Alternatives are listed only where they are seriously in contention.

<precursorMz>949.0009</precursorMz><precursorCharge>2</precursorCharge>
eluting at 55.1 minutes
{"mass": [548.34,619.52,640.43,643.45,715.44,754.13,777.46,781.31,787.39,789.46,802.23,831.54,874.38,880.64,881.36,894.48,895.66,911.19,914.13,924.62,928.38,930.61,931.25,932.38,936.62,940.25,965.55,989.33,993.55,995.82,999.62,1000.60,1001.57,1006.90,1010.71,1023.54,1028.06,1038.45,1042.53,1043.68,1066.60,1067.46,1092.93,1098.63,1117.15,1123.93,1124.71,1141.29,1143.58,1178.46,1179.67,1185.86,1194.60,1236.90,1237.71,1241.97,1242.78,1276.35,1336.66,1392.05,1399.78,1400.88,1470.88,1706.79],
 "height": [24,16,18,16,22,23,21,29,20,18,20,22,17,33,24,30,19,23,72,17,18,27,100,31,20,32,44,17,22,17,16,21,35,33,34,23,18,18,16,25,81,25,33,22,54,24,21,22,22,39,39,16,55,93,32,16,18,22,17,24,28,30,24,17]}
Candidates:
* LPDTAYGLATIYAITGEK (confidence 0.90)
Modifications: none; Molecular formula: C87H137N19O28; Monoisotopic mass: 1895.9880 Da; Precursor mass error: -0.4 ppm; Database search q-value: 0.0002; Taxon: Eubacterium limosum; Order not fixed by the main ion series: L1-T4, Y6-G7, A9-T10, Y12-K18
Marked peaks: y7 (781.31), b8 (831.54), y8 (894.48), y8 isotope (895.66), precursor-H2O++ (940.25), y10 (1066.60), y10 isotope (1067.46), b11-H2O (1098.63), y11 (1179.67), y13 (1399.78), y13 isotope (1400.88), y14 (1470.88)

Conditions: The biological material was derived from Eubacterium limosum. Sample conditions: strain: ATCC 8486; material: cells; medium: defined medium with 50 mM proline betaine; treatment: growth substrate proline betaine. Enzyme: trypsin. The data come from Orbitrap Fusion. MS2 resolution: low (0.5 m/z tolerance).